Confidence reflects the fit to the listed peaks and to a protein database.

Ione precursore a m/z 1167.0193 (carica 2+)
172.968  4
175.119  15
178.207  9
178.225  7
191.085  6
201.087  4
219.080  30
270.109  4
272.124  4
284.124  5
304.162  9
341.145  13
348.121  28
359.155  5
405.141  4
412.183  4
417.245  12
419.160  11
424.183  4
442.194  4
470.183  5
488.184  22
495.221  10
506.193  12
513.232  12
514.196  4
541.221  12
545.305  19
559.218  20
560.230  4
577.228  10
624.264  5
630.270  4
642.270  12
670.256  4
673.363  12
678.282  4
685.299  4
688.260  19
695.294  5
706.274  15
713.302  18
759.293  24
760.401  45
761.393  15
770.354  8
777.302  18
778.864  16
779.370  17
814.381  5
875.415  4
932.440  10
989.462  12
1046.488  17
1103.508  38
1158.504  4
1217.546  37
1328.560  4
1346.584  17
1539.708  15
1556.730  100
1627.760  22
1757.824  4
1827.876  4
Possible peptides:
1. M[Oxidation]AEGTAEAPLENGGGGDSGAGALER (firm, 99%)
Mods: oxidation on M1 | Molecular formula: C92H149N29O40S | Calculated mass: 2332.0237 Da | Precursor mass error: +0.1 ppm | Bond coverage: 20 of 24 | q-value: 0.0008 | Order not shown by the fragments: M1-A2, P9-L10, G19-A20, G21-A22
Labelled peaks:
  175.12 y1
  191.09 a2
  201.09 internal-AE
  219.08 b2
  272.12 internal-AEA
  284.12 b3-CH4SO
  304.16 y2
  341.15 b4-CH4SO
  348.12 b3
  359.16 internal-AEGT
  405.14 b4
  417.25 y3
  442.19 b5-CH4SO
  488.18 b5-H2O
  506.19 b5
  513.23 b6-CH4SO
  545.31 y5
  559.22 b6-H2O
  560.23 b6-H2O 13C
  577.23 b6
  642.27 b7-CH4SO
  673.36 y7
  678.28 a7
  688.26 b7-H2O
  706.27 b7
  713.30 b8-CH4SO
  759.29 b8-H2O
  760.40 y8
  761.39 y8 13C
  770.35 y17-NH3++
  777.30 b8
  778.86 y17++
  779.37 y17++ 13C
  814.38 y18++
  875.42 y9
  932.44 y10
  989.46 y11
  1046.49 y12
  1103.51 y13
  1158.50 prec-NH3++
  1217.55 y14
  1328.56 y15-H2O
  1346.58 y15
  1539.71 y17-NH3
  1556.73 y17
  1627.76 y18

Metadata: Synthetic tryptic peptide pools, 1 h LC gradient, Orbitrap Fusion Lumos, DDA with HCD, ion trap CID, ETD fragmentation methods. Experimental condition: run type: standard; material: synthetic tryptic peptide pool. Method used for fragmentation: HCD. Source: synthetic peptides.